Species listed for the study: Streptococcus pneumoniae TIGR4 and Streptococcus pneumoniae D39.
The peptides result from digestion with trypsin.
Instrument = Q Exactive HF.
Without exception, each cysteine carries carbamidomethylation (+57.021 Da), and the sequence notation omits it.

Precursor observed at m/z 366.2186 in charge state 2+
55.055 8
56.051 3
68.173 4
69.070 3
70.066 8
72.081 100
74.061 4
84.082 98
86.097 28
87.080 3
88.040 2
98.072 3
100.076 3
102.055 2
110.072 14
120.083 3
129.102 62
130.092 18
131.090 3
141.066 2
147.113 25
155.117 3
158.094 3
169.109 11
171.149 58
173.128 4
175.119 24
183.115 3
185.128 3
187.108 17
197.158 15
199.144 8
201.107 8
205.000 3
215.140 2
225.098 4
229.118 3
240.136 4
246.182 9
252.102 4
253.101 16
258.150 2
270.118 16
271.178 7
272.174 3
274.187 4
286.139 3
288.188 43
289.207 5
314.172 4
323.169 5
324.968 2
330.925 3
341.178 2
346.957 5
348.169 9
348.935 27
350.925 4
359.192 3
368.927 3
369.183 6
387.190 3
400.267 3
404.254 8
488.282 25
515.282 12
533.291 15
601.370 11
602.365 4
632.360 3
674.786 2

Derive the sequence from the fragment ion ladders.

Precursor (2+) at m/z 366.2186: neutral mass 730.423 Da.

y ions, from the C-terminus, starting at water plus a proton (19.018):
y1 147.113: +128.095 = K
y2 246.182: +99.069 = V
y? 533.291: +287.109 = tentatively T + W, order unknown
y? 632.360: +99.069 = V
From the last y ion up to MH+: 99.07 = V

Reading the b ions from the N-terminus, with a proton (1.007) as the start:
b2 199.144: +198.137 = tentatively V + V
b3 314.172: +115.028 = D

Across the two ladders, b 314.172 to the complement of y 246.182: 172.08 = tentatively A + T, order unknown

Together the steps give VVD[172.08 Da]VK, with each open stretch written as its mass.

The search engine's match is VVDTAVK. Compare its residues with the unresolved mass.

TA weighs 172.085, for the gap of 172.08.
The whole peptide comes to 730.423 Da, against 730.423 measured.

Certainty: high, 95%
Peak labels:
  72.081 imm. V
  74.061 imm. T
  84.082 imm. K-17
  88.040 imm. D
  129.102 y1-18
  147.113 y1
  171.149 a2
  199.144 b2
  246.182 y2
  314.172 b3
  387.190 internal VDTA
  515.282 y5-18
  533.291 y5
  632.360 y6